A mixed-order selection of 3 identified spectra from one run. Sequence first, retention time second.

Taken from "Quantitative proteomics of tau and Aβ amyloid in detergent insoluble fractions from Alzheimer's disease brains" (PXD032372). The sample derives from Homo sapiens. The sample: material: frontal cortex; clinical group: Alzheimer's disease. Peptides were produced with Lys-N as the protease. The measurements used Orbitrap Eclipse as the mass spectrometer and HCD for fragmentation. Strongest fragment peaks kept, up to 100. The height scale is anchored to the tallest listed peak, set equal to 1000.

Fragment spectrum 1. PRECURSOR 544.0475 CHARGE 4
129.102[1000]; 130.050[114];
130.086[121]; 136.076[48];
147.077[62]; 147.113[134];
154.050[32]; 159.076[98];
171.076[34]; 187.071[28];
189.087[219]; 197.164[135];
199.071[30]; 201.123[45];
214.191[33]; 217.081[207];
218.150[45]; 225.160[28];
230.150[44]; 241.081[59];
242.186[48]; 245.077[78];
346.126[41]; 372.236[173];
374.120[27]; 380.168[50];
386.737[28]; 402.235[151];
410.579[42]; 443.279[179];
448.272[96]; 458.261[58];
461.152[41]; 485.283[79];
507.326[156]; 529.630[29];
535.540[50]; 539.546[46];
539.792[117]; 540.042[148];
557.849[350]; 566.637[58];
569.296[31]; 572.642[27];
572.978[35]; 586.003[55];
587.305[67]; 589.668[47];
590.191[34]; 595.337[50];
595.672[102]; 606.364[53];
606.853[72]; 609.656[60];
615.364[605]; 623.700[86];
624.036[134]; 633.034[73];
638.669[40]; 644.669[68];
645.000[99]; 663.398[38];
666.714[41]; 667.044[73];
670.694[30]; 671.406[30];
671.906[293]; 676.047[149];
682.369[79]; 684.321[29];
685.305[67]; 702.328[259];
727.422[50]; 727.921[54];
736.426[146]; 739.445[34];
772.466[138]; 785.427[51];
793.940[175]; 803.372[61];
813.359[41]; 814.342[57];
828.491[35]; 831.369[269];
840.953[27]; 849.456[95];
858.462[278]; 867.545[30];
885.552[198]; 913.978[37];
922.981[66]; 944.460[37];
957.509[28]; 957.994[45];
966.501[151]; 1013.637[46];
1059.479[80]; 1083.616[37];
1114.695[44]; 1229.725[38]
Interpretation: KISEEDELDTKLTRIPSAK 0.99
What each peak is:
mz,ion
147.113,y(1)
218.150,y(2)
402.235,y(4)
772.466,y(7)
386.737,y(7)++
885.552,y(8)
443.279,y(8)++
1013.637,y(9)
507.326,y(9)++
1114.695,y(10)
557.849,y(10)++
372.236,y(10)+++
1229.725,y(11)
615.364,y(11)++
410.579,y(11)+++
671.906,y(12)++
448.272,y(12)+++
736.426,y(13)++
793.940,y(14)++
529.630,y(14)+++
858.462,y(15)++
572.642,y(15)+++
922.981,y(16)++
966.501,y(17)++
644.669,y(17)+++
682.369,y(18)+++
242.186,b(2)
458.261,b(4)
587.305,b(5)
702.328,b(6)
831.369,b(7)
944.460,b(8)
1059.479,b(9)
129.102,y(1)-H2O
130.086,y(1)-NH3
201.123,y(2)-NH3
867.545,y(8)-H2O
606.364,y(11)-H2O++
606.853,y(11)-NH3++
663.398,y(12)-NH3++
727.422,y(13)-H2O++
727.921,y(13)-NH3++
785.427,y(14)-NH3++
849.456,y(15)-H2O++
913.978,y(16)-H2O++
957.994,y(17)-NH3++
225.160,b(2)-NH3
569.296,b(5)-H2O
684.321,b(6)-H2O
685.305,b(6)-NH3
813.359,b(7)-H2O
814.342,b(7)-NH3
214.191,a(2)
803.372,a(7)
539.546,prec-H2O++++
539.792,prec-NH3++++
159.076,int(SA)
189.087,int(SE-CO)
199.071,int(SE-H2O)
217.081,int(SE)
230.150,int(TK)
245.077,int(ED)
346.126,int(SEE)
374.120,int(EED)
461.152,int(SEED)
540.042,prec-NH3++++ M+1
572.978,y(15)+++ M+1
645.000,y(17)+++ M+1
tR = 49.5 min

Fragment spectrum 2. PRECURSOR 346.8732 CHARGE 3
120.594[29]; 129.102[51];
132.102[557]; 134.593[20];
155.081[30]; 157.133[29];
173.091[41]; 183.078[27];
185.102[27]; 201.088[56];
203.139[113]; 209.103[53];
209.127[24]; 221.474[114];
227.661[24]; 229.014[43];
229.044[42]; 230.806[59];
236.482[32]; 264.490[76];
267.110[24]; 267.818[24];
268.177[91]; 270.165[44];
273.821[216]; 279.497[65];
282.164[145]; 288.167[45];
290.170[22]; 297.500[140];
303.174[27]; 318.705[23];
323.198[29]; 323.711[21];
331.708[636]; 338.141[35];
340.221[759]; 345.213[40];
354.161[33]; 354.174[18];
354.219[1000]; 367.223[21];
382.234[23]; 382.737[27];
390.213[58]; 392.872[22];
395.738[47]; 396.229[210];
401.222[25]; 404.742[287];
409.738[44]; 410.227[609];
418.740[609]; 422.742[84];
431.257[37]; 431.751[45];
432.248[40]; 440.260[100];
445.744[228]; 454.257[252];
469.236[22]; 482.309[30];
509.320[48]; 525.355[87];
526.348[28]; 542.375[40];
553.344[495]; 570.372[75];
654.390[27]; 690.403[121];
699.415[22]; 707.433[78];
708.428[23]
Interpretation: KRITAHEAL 0.99
What each peak is:
mz,ion
132.102,y(1)
203.139,y(2)
469.236,y(4)
570.372,b(5)
707.433,b(6)
354.219,b(6)++
418.740,b(7)++
454.257,b(8)++
268.177,b(2)-NH3
134.593,b(2)-NH3++
482.309,b(4)-NH3
553.344,b(5)-NH3
690.403,b(6)-NH3
345.213,b(6)-H2O++
409.738,b(7)-H2O++
410.227,b(7)-NH3++
445.744,b(8)-NH3++
542.375,a(5)
155.081,int(TA-H2O)
173.091,int(TA)
183.078,int(EA-H2O)
201.088,int(EA)
209.103,int(AH)
267.110,int(HE)
tR = 20.2 min

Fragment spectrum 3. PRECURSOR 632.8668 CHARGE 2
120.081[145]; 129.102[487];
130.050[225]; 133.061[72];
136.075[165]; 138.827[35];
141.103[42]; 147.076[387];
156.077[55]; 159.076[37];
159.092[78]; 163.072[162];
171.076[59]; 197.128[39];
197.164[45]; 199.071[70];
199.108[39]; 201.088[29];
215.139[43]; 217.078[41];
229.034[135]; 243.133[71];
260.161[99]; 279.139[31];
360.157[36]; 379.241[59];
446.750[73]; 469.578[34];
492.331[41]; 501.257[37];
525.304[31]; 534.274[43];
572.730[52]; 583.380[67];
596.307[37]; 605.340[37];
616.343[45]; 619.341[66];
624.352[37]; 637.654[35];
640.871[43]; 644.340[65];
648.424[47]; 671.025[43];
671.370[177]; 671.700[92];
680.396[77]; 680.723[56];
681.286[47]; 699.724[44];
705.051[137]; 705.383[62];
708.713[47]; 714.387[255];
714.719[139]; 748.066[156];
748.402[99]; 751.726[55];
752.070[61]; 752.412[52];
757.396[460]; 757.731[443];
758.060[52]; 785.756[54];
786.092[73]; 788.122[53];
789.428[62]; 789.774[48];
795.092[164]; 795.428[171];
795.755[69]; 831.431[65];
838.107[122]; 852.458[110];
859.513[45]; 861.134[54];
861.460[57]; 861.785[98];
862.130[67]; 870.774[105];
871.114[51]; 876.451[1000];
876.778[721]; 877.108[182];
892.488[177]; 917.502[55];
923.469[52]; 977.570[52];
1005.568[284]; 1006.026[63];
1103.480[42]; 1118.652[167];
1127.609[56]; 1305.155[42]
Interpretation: KHLLGVEDLLQ 0.99
What each peak is:
mz,ion
147.076,y(1)
260.161,y(2)
379.241,b(3)
492.331,b(4)
648.424,b(6)
892.488,b(8)
446.750,b(8)++
1005.568,b(9)
1118.652,b(10)
130.050,y(1)-NH3
243.133,y(2)-NH3
977.570,a(9)
624.352,prec-NH3++
tR = 73.4 min